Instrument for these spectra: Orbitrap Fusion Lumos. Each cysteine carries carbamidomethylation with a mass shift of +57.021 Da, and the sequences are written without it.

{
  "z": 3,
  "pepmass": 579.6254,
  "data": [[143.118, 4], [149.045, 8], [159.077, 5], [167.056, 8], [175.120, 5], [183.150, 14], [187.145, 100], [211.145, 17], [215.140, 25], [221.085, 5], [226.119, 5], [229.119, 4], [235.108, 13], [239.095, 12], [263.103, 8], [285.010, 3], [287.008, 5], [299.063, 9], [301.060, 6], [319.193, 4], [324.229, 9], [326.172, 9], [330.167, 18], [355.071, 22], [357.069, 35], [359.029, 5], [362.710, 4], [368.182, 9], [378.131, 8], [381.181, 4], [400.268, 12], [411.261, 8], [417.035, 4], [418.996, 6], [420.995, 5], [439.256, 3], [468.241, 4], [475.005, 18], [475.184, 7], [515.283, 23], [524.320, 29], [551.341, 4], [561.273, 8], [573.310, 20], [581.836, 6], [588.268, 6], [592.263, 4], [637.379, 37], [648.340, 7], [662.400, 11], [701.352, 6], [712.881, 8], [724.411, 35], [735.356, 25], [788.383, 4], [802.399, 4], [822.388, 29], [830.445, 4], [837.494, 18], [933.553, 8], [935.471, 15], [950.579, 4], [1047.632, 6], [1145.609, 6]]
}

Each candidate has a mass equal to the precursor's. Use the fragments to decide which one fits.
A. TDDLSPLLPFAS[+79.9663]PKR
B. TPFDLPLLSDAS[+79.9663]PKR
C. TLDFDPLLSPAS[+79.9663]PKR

Select C (TLDFDPLLSPAS[+79.9663]PKR).

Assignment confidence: firm, 99%
Labelled peaks:
| m/z | ion |
|---|---|
| 175.120 | y1 |
| 183.150 | int(PL-CO) |
| 187.145 | a2 |
| 211.145 | int(PL) |
| 215.140 | b2 |
| 229.119 | int(LD) |
| 235.108 | int(DF-CO) |
| 263.103 | int(DF) |
| 319.193 | y6-H3PO4++ |
| 324.229 | int(PLL) |
| 326.172 | int(DPL) |
| 330.167 | b3 |
| 362.710 | y7-H3PO4++ |
| 368.182 | y6++ |
| 378.131 | int(DFD) |
| 400.268 | y3 |
| 411.261 | int(PLLS) |
| 439.256 | int(DPLL) |
| 468.241 | y8++ |
| 475.184 | int(DFDP) |
| 524.320 | y10-H3PO4++ |
| 573.310 | y10++ |
| 581.836 | y11-H3PO4++ |
| 592.263 | b5 |
| 637.379 | y6-H3PO4 |
| 712.881 | y13-H3PO4++ |
| 724.411 | y7-H3PO4 |
| 735.356 | y6 |
| 802.399 | b7 |
| 822.388 | y7 |
| 837.494 | y8-H3PO4 |
| 935.471 | y8 |
| 950.579 | y9-H3PO4 |
| 1047.632 | y10-H3PO4 |
| 1145.609 | y10 |